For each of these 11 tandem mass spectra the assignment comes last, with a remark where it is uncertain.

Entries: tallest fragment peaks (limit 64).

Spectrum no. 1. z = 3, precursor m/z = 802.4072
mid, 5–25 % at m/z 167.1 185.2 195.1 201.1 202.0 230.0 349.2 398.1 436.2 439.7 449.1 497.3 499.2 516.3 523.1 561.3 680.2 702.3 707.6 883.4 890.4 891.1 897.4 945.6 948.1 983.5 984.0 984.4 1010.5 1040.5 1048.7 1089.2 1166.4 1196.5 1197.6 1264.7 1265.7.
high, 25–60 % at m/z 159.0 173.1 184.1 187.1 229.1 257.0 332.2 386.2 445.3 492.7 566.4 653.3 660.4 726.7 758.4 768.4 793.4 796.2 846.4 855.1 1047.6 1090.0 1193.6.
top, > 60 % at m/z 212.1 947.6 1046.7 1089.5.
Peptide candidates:
* NNPNADASTQQAFVTSVTNK[Carbamidomethyl]LK | tentative
* NNPNADASTQQAFVTSVTNKLK[Carbamidomethyl] | speculative
These differ only in where the modification sits.
Observed mass: 2404.200 Da
Fragment ions under the best match: y3 +K[Carbamidomethyl]LK (445.3) | y5 +TN (660.4) | y8 +TSV (947.6) | y9 +V (1046.7) | y10 +F (1193.6) | y11 +A (1264.7) | y15²⁺ (855.1) | y16²⁺ +A (890.4) | y17²⁺ +D (948.1) | y18²⁺ +A (983.5) | y19²⁺ +N (1040.5) | y20²⁺ +P (1089.5) | y20³⁺ (726.7) | b2 +NN (229.1) | b2-NH3 (212.1) | a2 (201.1) | b13²⁺ or b7-NH3 (680.2) | y9 iso1 (1047.6) | y11 iso1 (1265.7)

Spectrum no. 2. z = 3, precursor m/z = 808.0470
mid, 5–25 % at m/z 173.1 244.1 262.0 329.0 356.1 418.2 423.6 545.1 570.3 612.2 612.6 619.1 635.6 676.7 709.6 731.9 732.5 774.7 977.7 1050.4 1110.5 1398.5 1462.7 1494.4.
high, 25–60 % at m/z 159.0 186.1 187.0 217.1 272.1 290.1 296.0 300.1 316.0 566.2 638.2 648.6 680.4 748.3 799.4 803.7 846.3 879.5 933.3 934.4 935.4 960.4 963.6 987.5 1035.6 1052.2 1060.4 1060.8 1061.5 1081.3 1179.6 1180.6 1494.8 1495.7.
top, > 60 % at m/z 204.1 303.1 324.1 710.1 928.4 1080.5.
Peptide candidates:
* HWITFNEPW[Dioxidation]VFSHAGYDVGK | tentative
* HW[Dioxidation]ITFNEPWVFSHAGYDVGK | speculative
These differ only in where the modification sits.
Observed mass: 2421.119 Da
Fragment ions under the best match: y2 +GK (204.1) | y3 +V (303.1) | y4 +D (418.2) | y6 +GY (638.2) | y8 +HA (846.3) | y8²⁺ (423.6) | y9 +S (933.3) | y10 +F (1080.5) | y11 +V (1179.6) | y13 +PW[Dioxidation] (1494.8) | y13²⁺ (748.3) | y18²⁺ (1050.4) | b2 +HW (324.1) | b6 (799.4) | b7 +E (928.4) | b17²⁺ (1060.4) | y2-H2O (186.1) | y2-NH3 (187.0) | a2 (296.0) | immonium W (159.0) | y11 iso1 (1180.6) | y13 iso1 (1495.7)

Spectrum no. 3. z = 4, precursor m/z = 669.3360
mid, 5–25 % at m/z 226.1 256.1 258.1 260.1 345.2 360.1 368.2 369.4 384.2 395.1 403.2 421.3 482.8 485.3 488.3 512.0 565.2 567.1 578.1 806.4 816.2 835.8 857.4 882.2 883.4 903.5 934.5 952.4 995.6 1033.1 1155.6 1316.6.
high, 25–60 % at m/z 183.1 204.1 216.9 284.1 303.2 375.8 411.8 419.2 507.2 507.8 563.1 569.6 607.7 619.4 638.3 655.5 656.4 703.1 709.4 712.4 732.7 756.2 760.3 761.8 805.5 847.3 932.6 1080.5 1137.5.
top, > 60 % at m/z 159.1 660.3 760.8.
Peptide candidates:
* VKHWITFNEPWVFSH[Carbamidomethyl]AGYDVGK | fair
Observed mass: 2673.315 Da
Fragment ions: y2 +GK (204.1) | y3 +V (303.2) | y6 +GYD (638.3) | y7 +A (709.4) | y8 +H[Carbamidomethyl] (903.5) | y10 +FS (1137.5) | y13²⁺ +PWV (760.3) | y13³⁺ (507.2) | y15²⁺ +NE (882.2) | b3²⁺ +VKH (183.1) | b9 or y19²⁺ (1155.6) | immonium W (159.1)

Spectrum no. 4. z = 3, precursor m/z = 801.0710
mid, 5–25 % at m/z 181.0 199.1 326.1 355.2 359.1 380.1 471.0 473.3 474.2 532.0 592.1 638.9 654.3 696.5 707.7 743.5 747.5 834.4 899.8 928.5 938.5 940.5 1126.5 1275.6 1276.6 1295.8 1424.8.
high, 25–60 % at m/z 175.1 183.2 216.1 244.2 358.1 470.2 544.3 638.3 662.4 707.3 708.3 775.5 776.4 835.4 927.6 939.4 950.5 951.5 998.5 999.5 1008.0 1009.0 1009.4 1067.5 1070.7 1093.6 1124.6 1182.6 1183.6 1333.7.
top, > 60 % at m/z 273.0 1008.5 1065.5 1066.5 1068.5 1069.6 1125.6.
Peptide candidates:
* SQGISMEGDAELLAATEVKPEPK selected as M+1 | firm
Chemical formula: C102H170N26O38S; Observed mass: 2400.191 Da (M+1 peak); Residues the ladder does not order: S1-Q2, M6-E7, G8-A10, T16-K19, P20-E21, P22-K23
Fragment ions: y2 +PK (244.2) | y4 +PE (470.2) | y8 (927.6) | y9 +A (998.5) | y10 +A (1069.6) | y11 +L (1182.6) | y11²⁺ (592.1) | y12 +L (1295.8) | y13 +E (1424.8) | y16²⁺ +GDA (834.4) | y19²⁺ +SME (1008.5) | b2 +SQ (216.1) | b3 +G (273.0) | b5 +IS (473.3) | y3-H2O (355.2) | b2-NH3 (199.1) | b11-H2O²⁺ (544.3) | y4 iso1 (471.0) | y8 iso1 (928.5) | y9 iso1 (999.5) | y10 iso1 (1070.7)

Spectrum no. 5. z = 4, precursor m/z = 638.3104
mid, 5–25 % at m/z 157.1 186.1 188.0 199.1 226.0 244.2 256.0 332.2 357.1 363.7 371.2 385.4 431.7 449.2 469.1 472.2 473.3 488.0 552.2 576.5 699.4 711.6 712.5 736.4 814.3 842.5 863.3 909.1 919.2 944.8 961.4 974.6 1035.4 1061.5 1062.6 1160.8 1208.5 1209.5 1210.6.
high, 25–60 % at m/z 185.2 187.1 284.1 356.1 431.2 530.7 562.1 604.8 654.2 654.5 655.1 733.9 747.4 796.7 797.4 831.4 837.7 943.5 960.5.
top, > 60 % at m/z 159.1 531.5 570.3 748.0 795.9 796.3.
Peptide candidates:
* HW[Dioxidation]ITFNEPWVFSHAGYDVGKK | good
Chemical formula: C121H164N30O32; Precursor mass error: -0.1 ppm; Observed mass: 2549.212 Da; Residues the ladder does not order: H1-W2, F5-N6, A14-D17, G19-K21
Fragment ions: y3 +GKK (332.2) | y4 +V (431.2) | y8 (837.7) | y9 +H (974.6) | y9²⁺ (488.0) | y10 +S (1061.5) | y10²⁺ (531.5) | y11 +F (1208.5) | y11²⁺ (604.8) | y12²⁺ +V (654.5) | y13²⁺ +W (747.4) | y14²⁺ +P (795.9) | b2 +HW[Dioxidation] (356.1) | b3 +I (469.1) | b4 +T (570.3) | b6 +FN (831.4) | b7 +E (960.5) | b5-H2O (699.4) | b6-NH3 (814.3) | b7-NH3 (943.5) | b11-H2O²⁺ (736.4) | immonium W (159.1) | b7 iso1 (961.4) | y11 iso1 (1209.5)

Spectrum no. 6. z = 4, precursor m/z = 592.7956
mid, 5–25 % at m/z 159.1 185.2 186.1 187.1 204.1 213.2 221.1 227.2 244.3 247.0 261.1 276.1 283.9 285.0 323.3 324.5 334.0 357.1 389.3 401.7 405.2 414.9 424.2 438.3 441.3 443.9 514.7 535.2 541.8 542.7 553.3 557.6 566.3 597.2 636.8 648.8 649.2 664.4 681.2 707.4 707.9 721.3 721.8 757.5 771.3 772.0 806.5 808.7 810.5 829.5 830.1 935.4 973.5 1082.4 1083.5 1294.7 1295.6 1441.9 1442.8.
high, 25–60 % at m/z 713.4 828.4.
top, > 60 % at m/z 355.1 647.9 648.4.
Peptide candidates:
* IVKDFRE[Carbamidomethyl]YADFVFQEYGGK | speculative
* IVKDFREYAD[Carbamidomethyl]FVFQEYGGK | speculative
* IVK[Carbamidomethyl]DFREYADFVFQEYGGK | speculative
* IVKD[Carbamidomethyl]FREYADFVFQEYGGK | speculative
These differ only in where the modification sits.
Observed mass: 2367.153 Da
Fragment ions under the best match: y2 +GK (204.1) | y3 +G (261.1) | y4 +Y (424.2) | y5 +E (553.3) | y6 +Q (681.2) | y7 +F (828.4) | y7²⁺ (414.9) | b2 +IV (213.2) | b10 (1294.7) | b10²⁺ (647.9) | b11²⁺ +F (721.3) | b12²⁺ +V (771.3) | y2-H2O (186.1) | y5-H2O (535.2) | y6-NH3 (664.4) | b3-H2O (323.3) | b4-H2O (438.3) | a2 (185.2) | y7 iso1 (829.5) | b10 iso1 (1295.6)

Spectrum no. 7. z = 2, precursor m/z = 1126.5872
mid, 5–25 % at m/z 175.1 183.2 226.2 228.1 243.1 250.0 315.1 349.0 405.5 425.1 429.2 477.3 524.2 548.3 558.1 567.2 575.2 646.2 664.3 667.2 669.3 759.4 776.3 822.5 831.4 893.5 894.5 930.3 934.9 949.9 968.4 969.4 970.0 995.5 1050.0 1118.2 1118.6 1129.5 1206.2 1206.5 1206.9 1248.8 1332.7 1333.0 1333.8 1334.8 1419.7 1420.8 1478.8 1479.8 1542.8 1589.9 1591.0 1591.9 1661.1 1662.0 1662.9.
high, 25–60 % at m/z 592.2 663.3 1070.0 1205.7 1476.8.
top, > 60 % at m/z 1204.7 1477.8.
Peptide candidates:
* N[Deamidated]AQNYAIGSKPLTAALNVYSR | tentative
* NAQ[Deamidated]NYAIGSKPLTAALNVYSR | tentative
* NAQN[Deamidated]YAIGSKPLTAALNVYSR | speculative
These differ only in where the modification sits.
Observed mass: 2251.160 Da
Fragment ions under the best match: y1 +R (175.1) | y3 +YS (425.1) | y4 +V (524.2) | y7 +ALN (822.5) | y8 +A (893.5) | y11 +PLT (1204.7) | y12 +K (1332.7) | y12²⁺ (667.2) | y13 +S (1419.7) | y14 +G (1476.8) | y15 +I (1589.9) | y16 +A (1661.1) | b3 +N[Deamidated]AQ (315.1) | b4 +N (429.2) | b5 +Y (592.2) | b6 +A (663.3) | b7 +I (776.3) | b5-NH3 (575.2) | b6-NH3 (646.2) | b7-NH3 (759.4) | precursor-NH3²⁺ (1118.6) | b6 iso1 (664.3) | y11 iso1 (1205.7) | y16 iso1 (1662.0)

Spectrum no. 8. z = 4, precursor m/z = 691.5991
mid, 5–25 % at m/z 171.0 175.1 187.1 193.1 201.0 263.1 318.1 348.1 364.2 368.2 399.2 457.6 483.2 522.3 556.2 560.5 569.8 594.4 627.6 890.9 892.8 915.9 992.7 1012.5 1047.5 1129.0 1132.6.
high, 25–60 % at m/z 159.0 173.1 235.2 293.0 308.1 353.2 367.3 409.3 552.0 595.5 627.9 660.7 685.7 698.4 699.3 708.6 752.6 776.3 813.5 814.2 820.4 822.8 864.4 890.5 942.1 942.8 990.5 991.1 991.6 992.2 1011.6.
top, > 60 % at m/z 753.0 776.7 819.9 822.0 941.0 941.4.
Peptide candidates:
* SGYEAYLVTHNLLISH[Carbamidomethyl]AEAVEAYR | speculative
* SGYEAYLVTHNLLISHAEAVE[Carbamidomethyl]AYR | speculative
* SGYEAYLVTHNLLISHAE[Carbamidomethyl]AVEAYR | speculative
These differ only in where the modification sits.
Observed mass: 2762.367 Da
Fragment ions under the best match: y1 +R (175.1) | y3 +AY (409.3) | y9²⁺ (552.0) | y10²⁺ +S (595.5) | y14²⁺ (822.0) | y15²⁺ +H (890.5) | y16²⁺ +T (941.4) | y16³⁺ (627.9) | y17²⁺ +V (990.5) | y18²⁺ +L (1047.5) | y18³⁺ (698.4) | y19²⁺ +Y (1129.0) | y19³⁺ (753.0) | y20³⁺ +A (776.7) | b3 +SGY (308.1) | y12²⁺ or y6 (708.6)

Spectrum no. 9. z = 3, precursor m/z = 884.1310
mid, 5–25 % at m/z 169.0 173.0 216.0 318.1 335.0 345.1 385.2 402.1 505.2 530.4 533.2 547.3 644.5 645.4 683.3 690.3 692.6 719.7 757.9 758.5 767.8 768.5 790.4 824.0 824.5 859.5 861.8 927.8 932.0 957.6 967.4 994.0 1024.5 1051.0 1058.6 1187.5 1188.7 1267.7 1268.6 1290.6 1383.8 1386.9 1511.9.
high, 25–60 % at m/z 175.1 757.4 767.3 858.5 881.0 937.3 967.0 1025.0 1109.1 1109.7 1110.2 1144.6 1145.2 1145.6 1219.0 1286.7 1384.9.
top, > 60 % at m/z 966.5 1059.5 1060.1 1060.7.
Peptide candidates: not identified
Observed mass: 2649.371 Da

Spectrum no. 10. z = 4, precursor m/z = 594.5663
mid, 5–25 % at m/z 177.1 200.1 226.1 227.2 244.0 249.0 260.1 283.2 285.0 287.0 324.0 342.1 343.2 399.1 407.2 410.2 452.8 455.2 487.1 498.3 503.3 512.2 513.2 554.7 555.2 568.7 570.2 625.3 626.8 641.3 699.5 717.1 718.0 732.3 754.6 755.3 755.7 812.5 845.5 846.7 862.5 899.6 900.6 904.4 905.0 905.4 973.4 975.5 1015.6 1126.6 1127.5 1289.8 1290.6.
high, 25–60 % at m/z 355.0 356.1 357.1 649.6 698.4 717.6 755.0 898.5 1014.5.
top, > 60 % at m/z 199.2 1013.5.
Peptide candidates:
* IIGFHGFADKYLN[Deamidated]SLGAYFIK | good
Chemical formula: C116H167N25O29; Precursor mass error: -0.0 ppm; Observed mass: 2374.236 Da; Residues the ladder does not order: G3-H5, G6-Y11, S14-L15, I20-K21
Fragment ions: y2 +IK (260.1) | y3 +F (407.2) | y4 +Y (570.2) | y5 +A (641.3) | y6 +G (698.4) | y8 +SL (898.5) | y9 +N[Deamidated] (1013.5) | y10 +L (1126.6) | y16²⁺ (904.4) | y20³⁺ (755.0) | b2 +II (227.2) | a2 (199.2) | b6 or b11²⁺ (625.3) | y6 iso1 (699.5) | y8 iso1 (899.6) | y9 iso1 (1014.5)

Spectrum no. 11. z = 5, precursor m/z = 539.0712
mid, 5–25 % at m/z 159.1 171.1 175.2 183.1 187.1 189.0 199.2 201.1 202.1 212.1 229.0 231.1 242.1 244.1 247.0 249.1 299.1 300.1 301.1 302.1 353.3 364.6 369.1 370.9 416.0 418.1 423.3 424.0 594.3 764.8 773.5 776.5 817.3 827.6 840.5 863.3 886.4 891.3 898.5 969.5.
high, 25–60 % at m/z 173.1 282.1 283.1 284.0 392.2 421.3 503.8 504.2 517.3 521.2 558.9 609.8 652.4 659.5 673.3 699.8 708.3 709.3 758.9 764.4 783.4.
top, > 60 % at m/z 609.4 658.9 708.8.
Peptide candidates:
* TN[Deamidated]KQTSAPFGLEAGTAFELKEEGHK | tentative
* TNKQ[Deamidated]TSAPFGLEAGTAFELKEEGHK | speculative
Protein match: Jacalin-related lectin 33 (JAL33, O04311); Observed mass: 2690.320 Da
Fragment ions under the best match: y2 +HK (284.0) | y3²⁺ +G (171.1) | y7 (840.5) | y8 +E (969.5) | y9²⁺ +F (558.9) | y10²⁺ +A (594.3) | y12²⁺ +GT (673.3) | y13²⁺ +A (708.8) | y14²⁺ +E (773.5) | b3²⁺ +TN[Deamidated]K (173.1) | b10²⁺ (517.3) | b2-H2O (199.2) | a2 (189.0)

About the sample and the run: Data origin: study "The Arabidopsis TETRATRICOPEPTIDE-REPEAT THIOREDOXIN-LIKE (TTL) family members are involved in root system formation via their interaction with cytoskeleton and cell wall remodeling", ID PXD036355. Species: Arabidopsis thaliana. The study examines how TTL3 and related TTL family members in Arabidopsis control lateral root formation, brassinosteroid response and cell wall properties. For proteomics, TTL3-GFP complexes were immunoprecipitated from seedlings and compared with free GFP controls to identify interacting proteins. The enzyme used for digestion was trypsin. These spectra were measured on Orbitrap Fusion. Fragment m/z values are accurate only to about 0.5.